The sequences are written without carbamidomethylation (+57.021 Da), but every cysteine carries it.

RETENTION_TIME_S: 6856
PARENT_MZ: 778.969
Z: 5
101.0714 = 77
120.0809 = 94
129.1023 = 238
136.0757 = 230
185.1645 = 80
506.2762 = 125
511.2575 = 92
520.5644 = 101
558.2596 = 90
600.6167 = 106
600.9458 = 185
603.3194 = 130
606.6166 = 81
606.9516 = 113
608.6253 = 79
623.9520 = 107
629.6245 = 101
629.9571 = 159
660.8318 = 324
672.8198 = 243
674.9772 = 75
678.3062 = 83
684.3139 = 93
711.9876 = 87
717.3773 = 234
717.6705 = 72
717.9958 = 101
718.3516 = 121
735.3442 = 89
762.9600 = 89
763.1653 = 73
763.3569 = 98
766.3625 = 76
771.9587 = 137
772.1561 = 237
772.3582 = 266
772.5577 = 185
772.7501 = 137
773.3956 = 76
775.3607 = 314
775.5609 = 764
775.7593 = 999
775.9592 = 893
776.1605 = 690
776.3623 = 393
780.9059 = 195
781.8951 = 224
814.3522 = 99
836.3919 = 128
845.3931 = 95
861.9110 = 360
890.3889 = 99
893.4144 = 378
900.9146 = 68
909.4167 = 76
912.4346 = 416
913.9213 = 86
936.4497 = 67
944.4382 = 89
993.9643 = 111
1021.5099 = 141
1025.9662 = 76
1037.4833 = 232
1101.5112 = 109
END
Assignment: QAKQEM[+15.9949]MEYRHQIQSYTCEIDALKGTNDSLMR
Chance of being right: 0.45
Alternative assignments: QAKQEMM[+15.9949]EYRHQIQSYTCEIDALKGTNDSLMR (prob. 0.45)
The fragments leave the site open.
From protein: Desmin (DES, P17661); Protein positions: 316-347; Species: Homo sapiens; Neutral mass: 3889.809 Da
Ion assignments for the first candidate: 101.07 -> a1; 136.08 -> immonium Y; 506.28 -> y4; 511.26 -> y9^2+; 603.32 -> y11^2+; 606.62 -> b14^3+; 606.95 -> b14^3+ iso1; 608.63 -> y16^3+; 660.83 -> y12^2+; 717.38 -> y13^2+; 735.34 -> y6; 775.36 -> parent-H2O^5+; 775.56 -> parent-NH3^5+; 775.76 -> parent-NH3^5+ iso1; 775.96 -> parent-NH3^5+ iso2; 776.16 -> parent-NH3^5+ iso3; 781.90 -> y14^2+; 836.39 -> y7; 845.39 -> b13^2+; 861.91 -> y15^2+; 893.41 -> y8; 900.91 -> b14-NH3^2+; 909.42 -> b14^2+; 912.43 -> y16^2+; 993.96 -> y17^2+; 1021.51 -> y9; 1025.97 -> b16-NH3^2+; 1037.48 -> y18^2+; 1101.51 -> y19^2+

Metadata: Taxonomy: Homo sapiens. Peptides were produced with trypsin as the protease. Fragmentation: HCD.